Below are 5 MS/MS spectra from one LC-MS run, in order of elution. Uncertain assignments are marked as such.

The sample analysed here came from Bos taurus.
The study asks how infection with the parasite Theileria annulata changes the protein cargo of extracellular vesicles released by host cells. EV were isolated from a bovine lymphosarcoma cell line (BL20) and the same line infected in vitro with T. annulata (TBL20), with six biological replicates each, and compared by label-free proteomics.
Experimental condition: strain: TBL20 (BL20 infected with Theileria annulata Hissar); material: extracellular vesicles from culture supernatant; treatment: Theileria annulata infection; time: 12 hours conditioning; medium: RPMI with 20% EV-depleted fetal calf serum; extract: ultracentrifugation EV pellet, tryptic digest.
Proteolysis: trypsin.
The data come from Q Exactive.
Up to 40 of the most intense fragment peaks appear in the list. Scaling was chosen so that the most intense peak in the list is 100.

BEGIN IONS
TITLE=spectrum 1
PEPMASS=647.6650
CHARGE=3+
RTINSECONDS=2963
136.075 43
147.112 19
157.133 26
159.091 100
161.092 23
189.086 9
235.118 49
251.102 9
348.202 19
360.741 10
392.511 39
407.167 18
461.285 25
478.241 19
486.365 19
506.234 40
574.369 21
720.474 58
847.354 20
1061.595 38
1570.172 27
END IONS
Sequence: TSWPDHGVPEDPHLLLK (confidence 90%)
Molecular formula: C89H133N23O26 | Protein's organism: Bos taurus | Observed mass: 1939.973 Da
Peak identities:
147.112 → y1
486.365 → y4
720.474 → y6
360.741 → y6++
1061.595 → y9
189.086 → b2
161.092 → a2
235.118 → int PH
348.202 → int PHL
407.167 → int PDHG
461.285 → int PHLL
506.234 → int PDHGV
574.369 → int PHLLL
159.091 → immonium W

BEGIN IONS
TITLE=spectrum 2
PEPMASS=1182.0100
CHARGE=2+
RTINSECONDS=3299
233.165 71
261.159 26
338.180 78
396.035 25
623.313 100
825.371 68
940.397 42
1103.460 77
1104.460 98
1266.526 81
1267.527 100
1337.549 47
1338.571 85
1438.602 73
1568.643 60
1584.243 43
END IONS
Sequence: FIYNQEETAYYDSDVGEYR at M+1 (confidence 99%)
Molecular formula: C106H144N24O38 | Protein's organism: Bos taurus | Observed mass: 2362.005 Da (M+1 peak)
Peak identities:
338.180 → y2
623.313 → y5
825.371 → y7
940.397 → y8
1103.460 → y9
1266.526 → y10
1337.549 → y11
1438.602 → y12
261.159 → b2
233.165 → a2
1104.460 → y9 isotope
1267.527 → y10 isotope

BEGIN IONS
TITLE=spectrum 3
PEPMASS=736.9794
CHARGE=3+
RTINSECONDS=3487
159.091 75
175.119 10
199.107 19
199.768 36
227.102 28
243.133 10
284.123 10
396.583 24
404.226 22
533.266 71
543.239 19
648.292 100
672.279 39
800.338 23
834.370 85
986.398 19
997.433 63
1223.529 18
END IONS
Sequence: [+57.0215]-APWMEQEGPEYWDEQTR (confidence 75%)
Observed mass: 2207.916 Da
Peak identities:
175.119 → y1
404.226 → y3
533.266 → y4
648.292 → y5
834.370 → y6
997.433 → y7
1223.529 → y9
543.239 → b4
672.279 → b5
800.338 → b6
986.398 → b8
199.107 → int PE-CO
227.102 → int PE
284.123 → int EGP
159.091 → immonium W

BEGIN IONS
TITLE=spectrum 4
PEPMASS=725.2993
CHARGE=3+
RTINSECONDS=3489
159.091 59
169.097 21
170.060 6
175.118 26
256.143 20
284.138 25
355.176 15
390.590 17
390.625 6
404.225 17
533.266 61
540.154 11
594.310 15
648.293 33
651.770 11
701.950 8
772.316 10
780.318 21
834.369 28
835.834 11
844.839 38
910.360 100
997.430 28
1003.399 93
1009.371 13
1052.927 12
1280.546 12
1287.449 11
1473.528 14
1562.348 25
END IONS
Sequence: APWMEQEGPEYWDEQTR and a sodium ion in place of a proton (+21.982 Da), position not fixed by the fragments (confidence 90%)
Observed mass: 2172.876 Da
Peak identities:
175.118 → y1
404.225 → y3
533.266 → y4
648.293 → y5
834.369 → y6
997.430 → y7
1280.546 → y10
780.318 → y12++
844.839 → y13++
910.360 → y14++
1003.399 → y15++
169.097 → b2
355.176 → b3
835.834 → y13-H2O++
256.143 → int PW-CO
284.138 → int PW
159.091 → immonium W

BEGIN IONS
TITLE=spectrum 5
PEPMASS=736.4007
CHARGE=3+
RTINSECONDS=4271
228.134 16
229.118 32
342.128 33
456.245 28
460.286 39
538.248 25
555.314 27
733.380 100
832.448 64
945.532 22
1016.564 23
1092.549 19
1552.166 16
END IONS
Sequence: VEVQVPEDPVVALVGTDATLR (confidence 90%)
Molecular formula: C97H163N25O33 | Protein's organism: Bos taurus | Observed mass: 2206.180 Da
Peak identities:
460.286 → y4
733.380 → y7
832.448 → y8
945.532 → y9
1016.564 → y10
229.118 → b2
456.245 → b4
555.314 → b5
1092.549 → b10
228.134 → int VQ
342.128 → int PED
538.248 → int PEDPV